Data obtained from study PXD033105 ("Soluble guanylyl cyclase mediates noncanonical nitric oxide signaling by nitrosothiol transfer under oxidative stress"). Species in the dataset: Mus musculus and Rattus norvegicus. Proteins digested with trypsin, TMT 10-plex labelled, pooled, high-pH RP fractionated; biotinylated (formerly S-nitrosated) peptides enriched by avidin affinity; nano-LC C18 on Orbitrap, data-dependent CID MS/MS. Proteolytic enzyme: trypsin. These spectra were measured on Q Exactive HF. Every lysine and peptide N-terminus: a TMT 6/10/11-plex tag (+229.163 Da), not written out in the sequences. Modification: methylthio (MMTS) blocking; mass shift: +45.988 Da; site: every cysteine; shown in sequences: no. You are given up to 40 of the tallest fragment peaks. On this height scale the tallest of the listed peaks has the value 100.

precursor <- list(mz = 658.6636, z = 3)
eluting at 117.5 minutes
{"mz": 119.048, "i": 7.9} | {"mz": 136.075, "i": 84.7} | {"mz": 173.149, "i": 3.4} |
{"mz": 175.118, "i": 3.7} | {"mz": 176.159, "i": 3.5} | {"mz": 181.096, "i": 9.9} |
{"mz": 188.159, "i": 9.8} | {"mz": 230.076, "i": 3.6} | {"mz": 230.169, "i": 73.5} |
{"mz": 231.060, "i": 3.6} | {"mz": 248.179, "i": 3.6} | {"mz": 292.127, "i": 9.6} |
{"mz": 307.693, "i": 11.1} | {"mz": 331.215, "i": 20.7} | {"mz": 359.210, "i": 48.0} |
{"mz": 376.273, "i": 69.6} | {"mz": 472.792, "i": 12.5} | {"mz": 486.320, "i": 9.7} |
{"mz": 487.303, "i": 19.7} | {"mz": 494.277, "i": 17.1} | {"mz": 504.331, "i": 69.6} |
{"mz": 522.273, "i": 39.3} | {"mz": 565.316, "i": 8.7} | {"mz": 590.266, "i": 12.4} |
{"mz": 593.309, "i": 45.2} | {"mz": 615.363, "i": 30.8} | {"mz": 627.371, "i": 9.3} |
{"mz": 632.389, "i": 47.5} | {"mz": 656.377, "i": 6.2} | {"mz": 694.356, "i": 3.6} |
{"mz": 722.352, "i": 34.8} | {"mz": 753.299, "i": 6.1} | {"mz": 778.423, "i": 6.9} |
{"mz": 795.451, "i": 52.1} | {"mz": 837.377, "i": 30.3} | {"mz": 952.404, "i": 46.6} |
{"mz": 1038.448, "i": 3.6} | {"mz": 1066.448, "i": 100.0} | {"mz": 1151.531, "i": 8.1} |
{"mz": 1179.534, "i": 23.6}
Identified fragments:
136.075: immonium Y
230.076: internal DN
230.169: tag ion
231.060: internal DD
292.127: internal YQ
331.215: a1
359.210: b1
376.273: y1
486.320: y2-H2O
487.303: y2-NH3
494.277: a2
504.331: y2
522.273: b2
565.316: a3
593.309: b3
615.363: y3-NH3
632.389: y3
694.356: a4
722.352: b4
778.423: y4-NH3
795.451: y4
837.377: b5
952.404: b6
1038.448: a7
1066.448: b7
1151.531: a8
1179.534: b8
Sequence: EYAEDDNIYQQK
Confidence: 0.99
Elemental formula: C81[13C]8H134N18[15N]2O30
Mass error: -4.8 ppm
Bond coverage: 11 of 11
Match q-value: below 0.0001
Measured neutral mass: 1972.969 Da
Order not fixed by the main ion series: none